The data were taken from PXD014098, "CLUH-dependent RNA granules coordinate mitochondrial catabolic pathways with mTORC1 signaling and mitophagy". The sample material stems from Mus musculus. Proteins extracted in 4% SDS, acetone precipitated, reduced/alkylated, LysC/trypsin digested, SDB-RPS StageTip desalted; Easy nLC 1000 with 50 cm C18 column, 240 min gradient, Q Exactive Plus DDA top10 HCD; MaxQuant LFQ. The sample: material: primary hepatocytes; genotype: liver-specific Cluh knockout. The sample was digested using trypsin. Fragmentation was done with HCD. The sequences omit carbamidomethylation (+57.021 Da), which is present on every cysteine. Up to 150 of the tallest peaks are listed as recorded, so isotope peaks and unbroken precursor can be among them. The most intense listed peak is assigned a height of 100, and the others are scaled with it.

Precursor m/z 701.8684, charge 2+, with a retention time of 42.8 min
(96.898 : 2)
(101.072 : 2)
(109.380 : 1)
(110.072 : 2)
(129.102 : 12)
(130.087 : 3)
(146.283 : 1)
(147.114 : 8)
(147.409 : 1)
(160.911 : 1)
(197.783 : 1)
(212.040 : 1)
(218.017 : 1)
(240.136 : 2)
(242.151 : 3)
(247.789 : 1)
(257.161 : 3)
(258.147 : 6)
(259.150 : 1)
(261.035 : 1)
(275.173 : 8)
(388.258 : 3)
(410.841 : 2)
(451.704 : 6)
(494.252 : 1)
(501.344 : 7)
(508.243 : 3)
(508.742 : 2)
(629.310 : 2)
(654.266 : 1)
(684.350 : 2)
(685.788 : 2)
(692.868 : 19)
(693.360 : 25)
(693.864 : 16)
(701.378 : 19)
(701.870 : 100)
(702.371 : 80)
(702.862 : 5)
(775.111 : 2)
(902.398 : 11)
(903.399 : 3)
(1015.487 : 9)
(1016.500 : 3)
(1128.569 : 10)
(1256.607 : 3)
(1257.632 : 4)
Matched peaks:
101.072  a_1
129.102  y_1-H2O
130.087  y_1-NH3
147.114  y_1
242.151  LQ internal
257.161  y_2-H2O
258.147  y_2-NH3
259.150  y_2-NH3 M+1
275.173  y_2
388.258  y_3
451.704  b_8 2+
501.344  y_4
508.243  b_9 2+
508.742  b_9 2+ M+1
629.310  b_5
692.868  parent-H2O 2+
693.360  parent-NH3 2+
693.864  parent-NH3 2+ M+1
701.870  parent 2+
702.371  parent 2+ M+1
902.398  b_8
903.399  b_8 M+1
1015.487  b_9
1128.569  b_10
Best hit: QRENTASDILQK - fairly confident
Modified residues: none
Calculated mass: 1401.7212 Da
Bond coverage: 5 of 11
Protein match: DnaJ homolog subfamily C member 11 (Dnajc11, Q5U458)
Precursor neutral mass: 1401.722 Da
Residues the ladder does not order: Q1-T5, A6-D8